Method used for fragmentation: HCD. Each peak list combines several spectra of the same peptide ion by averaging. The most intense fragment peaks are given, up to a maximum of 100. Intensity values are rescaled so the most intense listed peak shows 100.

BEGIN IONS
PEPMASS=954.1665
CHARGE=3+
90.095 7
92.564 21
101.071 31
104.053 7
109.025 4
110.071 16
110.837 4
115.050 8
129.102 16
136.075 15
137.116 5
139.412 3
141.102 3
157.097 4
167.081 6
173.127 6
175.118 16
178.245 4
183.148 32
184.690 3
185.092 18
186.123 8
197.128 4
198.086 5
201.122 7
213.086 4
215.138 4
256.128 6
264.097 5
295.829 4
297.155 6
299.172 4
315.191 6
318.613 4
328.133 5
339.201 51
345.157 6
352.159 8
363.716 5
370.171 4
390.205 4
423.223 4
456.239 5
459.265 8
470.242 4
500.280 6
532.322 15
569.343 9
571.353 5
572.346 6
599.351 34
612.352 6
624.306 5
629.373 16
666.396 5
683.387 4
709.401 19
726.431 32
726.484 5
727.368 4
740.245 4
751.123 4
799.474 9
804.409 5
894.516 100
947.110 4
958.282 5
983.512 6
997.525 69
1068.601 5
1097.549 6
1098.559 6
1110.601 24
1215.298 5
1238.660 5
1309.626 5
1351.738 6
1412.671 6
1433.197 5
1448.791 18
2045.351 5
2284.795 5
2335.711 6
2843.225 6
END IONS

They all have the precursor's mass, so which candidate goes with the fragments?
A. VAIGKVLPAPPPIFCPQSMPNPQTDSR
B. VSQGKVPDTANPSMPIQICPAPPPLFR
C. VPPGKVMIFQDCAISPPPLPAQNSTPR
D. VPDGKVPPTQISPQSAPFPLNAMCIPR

The answer is VSQGKVPDTANPSMPIQICPAPPPLFR, option B.

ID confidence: 0.99
Peaks accounted for: 175.118 (y1), 532.322 (y4), 629.373 (y5), 315.191 (y5++), 726.431 (y6), 363.716 (y6++), 894.516 (y8), 997.525 (y9), 1110.601 (y10), 1238.660 (y11), 1351.738 (y12), 1448.791 (y13), 500.280 (b5), 599.351 (b6), 983.512 (b10), 1097.549 (b11), 1412.671 (b14), 612.352 (y5-NH3), 709.401 (y6-NH3), 297.155 (b3-H2O), 571.353 (a6), 157.097 (PS-CO internal), 167.081 (PS-H2O internal), 185.092 (PS internal), 186.123 (GK internal), 197.128 (VP internal), 213.086 (PD internal), 339.201 (PIQ internal), 345.157 (QIC internal), 370.171 (ANPS internal), 470.242 (MPIQ internal), 101.071 (immonium Q), 104.053 (immonium M), 1098.559 (b11 M+1)